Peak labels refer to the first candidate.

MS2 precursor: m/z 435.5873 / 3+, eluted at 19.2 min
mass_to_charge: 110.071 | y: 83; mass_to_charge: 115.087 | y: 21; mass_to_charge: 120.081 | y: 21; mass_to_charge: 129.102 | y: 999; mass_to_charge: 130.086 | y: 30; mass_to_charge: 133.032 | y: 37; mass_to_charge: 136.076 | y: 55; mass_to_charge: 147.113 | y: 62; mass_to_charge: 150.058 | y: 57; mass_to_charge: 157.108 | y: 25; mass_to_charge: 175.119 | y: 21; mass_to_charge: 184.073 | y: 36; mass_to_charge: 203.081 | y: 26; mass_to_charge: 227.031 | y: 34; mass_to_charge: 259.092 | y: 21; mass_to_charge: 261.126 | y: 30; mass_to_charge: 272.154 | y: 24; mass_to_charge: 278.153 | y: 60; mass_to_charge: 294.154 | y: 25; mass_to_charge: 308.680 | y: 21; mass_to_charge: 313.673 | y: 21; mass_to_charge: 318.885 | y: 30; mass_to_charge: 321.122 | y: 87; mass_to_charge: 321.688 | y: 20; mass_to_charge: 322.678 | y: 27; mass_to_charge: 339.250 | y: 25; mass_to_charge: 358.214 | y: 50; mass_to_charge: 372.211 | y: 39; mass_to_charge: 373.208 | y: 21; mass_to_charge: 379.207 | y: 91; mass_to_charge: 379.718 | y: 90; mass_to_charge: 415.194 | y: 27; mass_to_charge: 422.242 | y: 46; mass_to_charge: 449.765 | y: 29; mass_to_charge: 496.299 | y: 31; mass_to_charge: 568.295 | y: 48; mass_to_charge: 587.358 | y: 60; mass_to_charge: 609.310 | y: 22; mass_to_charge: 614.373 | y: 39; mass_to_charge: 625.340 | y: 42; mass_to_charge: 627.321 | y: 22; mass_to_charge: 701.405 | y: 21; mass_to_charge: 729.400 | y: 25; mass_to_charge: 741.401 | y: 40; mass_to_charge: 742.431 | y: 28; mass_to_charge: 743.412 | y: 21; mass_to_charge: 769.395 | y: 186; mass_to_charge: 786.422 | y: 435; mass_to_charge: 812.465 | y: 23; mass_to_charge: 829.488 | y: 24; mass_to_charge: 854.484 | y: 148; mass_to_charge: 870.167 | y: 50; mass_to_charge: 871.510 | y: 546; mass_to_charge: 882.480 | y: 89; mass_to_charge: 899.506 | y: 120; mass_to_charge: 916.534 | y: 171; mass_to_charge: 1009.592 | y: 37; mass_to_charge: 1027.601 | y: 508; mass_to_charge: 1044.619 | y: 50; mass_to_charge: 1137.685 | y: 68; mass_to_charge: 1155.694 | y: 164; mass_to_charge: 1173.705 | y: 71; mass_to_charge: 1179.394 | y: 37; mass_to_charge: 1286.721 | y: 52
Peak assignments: 150.058 = y1, 278.153 = y2, 157.108 = b2(2+), 321.688 = b5(2+), 729.400 = b6, 786.422 = b7, 899.506 = b8, 1027.601 = b9, 1155.694 = b10, 261.126 = y2-NH3, 496.299 = b4-NH3, 625.340 = b5-NH3, 769.395 = b7-NH3, 882.480 = b8-NH3, 1009.592 = b9-H2O, 1137.685 = b10-H2O, 701.405 = a6, 871.510 = a8
ID: RRISESGIKKM
ID confidence: secure, 99%
Next best: none
PTMs: none
Precursor mass error: +0.5 ppm
Backbone bonds with an ion: 7 of 10
Protein's organism: Homo sapiens
Neutral mass: 1303.740 Da
Order not fixed by the main ion series: I3-E5

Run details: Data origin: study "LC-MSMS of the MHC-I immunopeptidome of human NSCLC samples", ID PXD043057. Sample from Homo sapiens. Recorded for this sample: material: lung tumor tissue; clinical group: non-small cell lung carcinoma; extract: MHC class I immunoprecipitation (W6/32), eluted peptides. The samples were not digested with a protease. MS/MS acquired on orbitrap.